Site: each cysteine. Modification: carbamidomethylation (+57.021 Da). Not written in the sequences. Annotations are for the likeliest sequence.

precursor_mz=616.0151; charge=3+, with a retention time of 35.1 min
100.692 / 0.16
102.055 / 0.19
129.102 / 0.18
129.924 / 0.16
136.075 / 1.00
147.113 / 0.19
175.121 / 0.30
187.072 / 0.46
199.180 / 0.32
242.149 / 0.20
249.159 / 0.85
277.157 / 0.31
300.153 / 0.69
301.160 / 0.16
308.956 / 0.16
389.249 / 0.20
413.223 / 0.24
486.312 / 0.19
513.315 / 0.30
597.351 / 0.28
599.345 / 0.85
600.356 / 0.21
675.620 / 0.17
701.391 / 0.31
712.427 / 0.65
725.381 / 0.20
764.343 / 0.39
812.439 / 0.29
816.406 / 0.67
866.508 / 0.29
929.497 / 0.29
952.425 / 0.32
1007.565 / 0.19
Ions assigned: 102.055 -> E immonium; 175.121 -> y1; 413.223 -> y3; 597.351 -> y5; 599.345 -> b5; 712.427 -> b6; 812.439 -> y7; 866.508 -> b8
Leading candidate: RLVTEIPGPASQALTHR
Chance of being right: 90%
Runners-up: none found
Modified residues: none; Molecular formula: C80H136N26O24; Monoisotopic mass: 1845.0221 Da; Mass error: +0.8 ppm; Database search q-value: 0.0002; Organism: Mycobacterium tuberculosis; Precursor neutral mass: 1845.023 Da
Probably mixed in: GELIDSTPGLAR/2 at m/z 614.83, with 187.072 -> b2; 300.153 -> b3; 513.315 -> y5; 701.391 -> y7; 929.497 -> y9

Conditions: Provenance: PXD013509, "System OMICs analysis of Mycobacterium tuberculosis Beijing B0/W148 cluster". The sample was obtained from Mycobacterium tuberculosis. Sample details: material: cells; medium: Middlebrook 7H9 with OADC; extract: whole-cell lysate, in-gel trypsin digest. The protein sample was treated with trypsin for digestion. Source instrument: Q Exactive.